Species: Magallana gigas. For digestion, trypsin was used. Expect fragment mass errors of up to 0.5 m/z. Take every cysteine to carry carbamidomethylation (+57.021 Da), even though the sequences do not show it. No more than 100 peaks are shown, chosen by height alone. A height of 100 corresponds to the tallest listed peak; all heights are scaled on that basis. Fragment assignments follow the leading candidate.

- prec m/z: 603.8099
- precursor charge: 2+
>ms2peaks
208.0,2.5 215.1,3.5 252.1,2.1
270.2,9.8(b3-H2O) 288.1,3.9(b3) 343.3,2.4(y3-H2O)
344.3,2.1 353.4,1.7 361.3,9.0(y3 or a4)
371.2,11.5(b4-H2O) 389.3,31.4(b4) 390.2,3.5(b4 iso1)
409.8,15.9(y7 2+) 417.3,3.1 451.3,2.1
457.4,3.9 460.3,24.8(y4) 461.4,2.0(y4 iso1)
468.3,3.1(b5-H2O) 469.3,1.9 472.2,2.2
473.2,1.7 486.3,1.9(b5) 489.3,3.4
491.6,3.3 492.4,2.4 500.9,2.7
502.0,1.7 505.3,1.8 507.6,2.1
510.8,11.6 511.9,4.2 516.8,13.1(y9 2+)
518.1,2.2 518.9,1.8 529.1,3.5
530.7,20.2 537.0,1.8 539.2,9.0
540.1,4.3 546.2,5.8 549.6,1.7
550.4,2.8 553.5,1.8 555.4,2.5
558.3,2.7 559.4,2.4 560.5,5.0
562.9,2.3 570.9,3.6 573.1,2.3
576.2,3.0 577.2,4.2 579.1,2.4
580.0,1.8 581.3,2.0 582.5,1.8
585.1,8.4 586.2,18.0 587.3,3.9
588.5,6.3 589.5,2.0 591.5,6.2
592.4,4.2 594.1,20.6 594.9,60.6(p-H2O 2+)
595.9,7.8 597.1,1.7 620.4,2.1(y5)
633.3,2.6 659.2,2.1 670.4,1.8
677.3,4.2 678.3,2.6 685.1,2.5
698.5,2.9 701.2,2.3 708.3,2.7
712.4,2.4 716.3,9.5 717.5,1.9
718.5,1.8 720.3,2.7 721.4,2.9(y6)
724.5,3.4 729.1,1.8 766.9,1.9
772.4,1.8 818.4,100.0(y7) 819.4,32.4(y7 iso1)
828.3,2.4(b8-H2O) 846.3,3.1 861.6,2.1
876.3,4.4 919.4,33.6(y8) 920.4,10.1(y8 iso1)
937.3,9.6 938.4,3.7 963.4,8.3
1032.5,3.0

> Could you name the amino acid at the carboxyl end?
Arginine [R].

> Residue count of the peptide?
Its length is 11 residues.

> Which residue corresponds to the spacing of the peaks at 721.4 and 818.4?
Peak-to-peak difference 97.0; matches proline (P), residue mass 97.1.

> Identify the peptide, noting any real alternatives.
1. SSITPTCVSVR | 0.99

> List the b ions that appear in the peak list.
b3, b4 and b5.

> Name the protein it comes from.
Uncharacterized protein (CGI_10028902, K1S687), residues 95 to 105 (shared; other genes: 4).

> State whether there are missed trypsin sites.
The peptide contains none.